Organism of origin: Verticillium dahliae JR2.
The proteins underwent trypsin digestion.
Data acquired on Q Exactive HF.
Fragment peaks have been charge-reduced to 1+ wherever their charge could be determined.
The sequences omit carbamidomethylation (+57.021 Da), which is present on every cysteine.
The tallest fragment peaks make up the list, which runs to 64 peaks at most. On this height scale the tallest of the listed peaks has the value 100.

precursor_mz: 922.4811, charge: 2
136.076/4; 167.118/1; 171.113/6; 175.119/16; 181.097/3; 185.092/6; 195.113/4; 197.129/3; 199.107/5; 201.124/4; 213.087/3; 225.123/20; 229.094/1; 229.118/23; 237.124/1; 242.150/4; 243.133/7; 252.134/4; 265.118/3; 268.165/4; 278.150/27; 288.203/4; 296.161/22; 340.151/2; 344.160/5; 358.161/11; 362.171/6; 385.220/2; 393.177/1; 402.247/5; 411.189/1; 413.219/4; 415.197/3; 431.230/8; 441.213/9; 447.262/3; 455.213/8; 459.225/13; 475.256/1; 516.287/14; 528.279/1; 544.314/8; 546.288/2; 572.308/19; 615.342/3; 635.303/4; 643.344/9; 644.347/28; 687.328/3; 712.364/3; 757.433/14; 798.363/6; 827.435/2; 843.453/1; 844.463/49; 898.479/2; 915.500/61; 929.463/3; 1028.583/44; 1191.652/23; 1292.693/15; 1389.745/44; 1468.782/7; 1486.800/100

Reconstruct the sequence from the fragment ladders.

Taking the precursor at m/z 922.4811 with its charge of 2+, we get a neutral mass of 1842.948 Da.

Starting from water plus a proton (19.018), the y series reads from the C-terminus:
y1 175.119: +156.101 = R
y2 288.203: +113.084 = L/I
y3 402.247: +114.044 = N
y4 516.287: +114.040 = N
y5 644.347: +128.060 = Q
y6 757.433: +113.086 = L/I
y7 844.463: +87.030 = S
y8 915.500: +71.037 = A
y9 1028.583: +113.083 = L/I
y10 1191.652: +163.069 = Y
y11 1292.693: +101.041 = T
y12 1389.745: +97.052 = P
y13 1486.800: +97.055 = P
Beyond the last y ion, up to the whole peptide (MH+): 357.15 = a gap of unknown composition

Beginning at a proton (1.007), read the b ions from the N-terminus:
b2 243.133: +242.126 = maybe E + L/I, or K + N; order not shown
b3 358.161: +115.028 = D
b4 455.213: +97.052 = P
b? 929.463: +474.250 = a gap of unknown composition

What the steps support is [242.126 Da]DPPTYLASLQNNLR; they leave the rest open. Leu and Ile weigh the same, so both are written L.

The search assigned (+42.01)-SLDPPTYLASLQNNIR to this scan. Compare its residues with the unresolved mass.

242.126: (+42.01)-SL, 242.127 by calculation
Calculated mass 1842.948 Da; observed 1842.948 Da.

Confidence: 99%
Annotation: 175.12 = y1 | 288.20 = y2 | 402.25 = y3 | 516.29 = y4 | 644.35 = y5 | 757.43 = y6 | 844.46 = y7 | 915.50 = y8 | 1028.58 = y9 | 1191.65 = y10 | 1292.69 = y11 | 1389.75 = y12 | 1486.80 = y13 | 243.13 = b2 | 358.16 = b3 | 455.21 = b4 | 929.46 = b8 | 385.22 = y3-NH3 | 827.44 = y7-NH3 | 898.48 = y8-NH3 | 1468.78 = y13-H2O | 225.12 = b2-H2O | 340.15 = b3-H2O | 635.30 = b6-H2O | 798.36 = b7-H2O | 167.12 = int PP-CO | 171.11 = int PT-CO | 181.10 = int PT-H2O | 185.09 = int DP-CO | 195.11 = int PP | 199.11 = int PT | 201.12 = int SL | 213.09 = int DP | 229.09 = int NN | 229.12 = int LD | 237.12 = int TY-CO | 242.15 = int LQ | 265.12 = int TY | 278.15 = int PPT-H2O | 296.16 = int PPT | 344.16 = int PTY-H2O | 362.17 = int PTY | 411.19 = int DPPT | 459.23 = int PPTY | 475.26 = int PTYL | 546.29 = int PTYLA | 572.31 = int PPTYL | 643.34 = int PPTYLA | 136.08 = immonium Y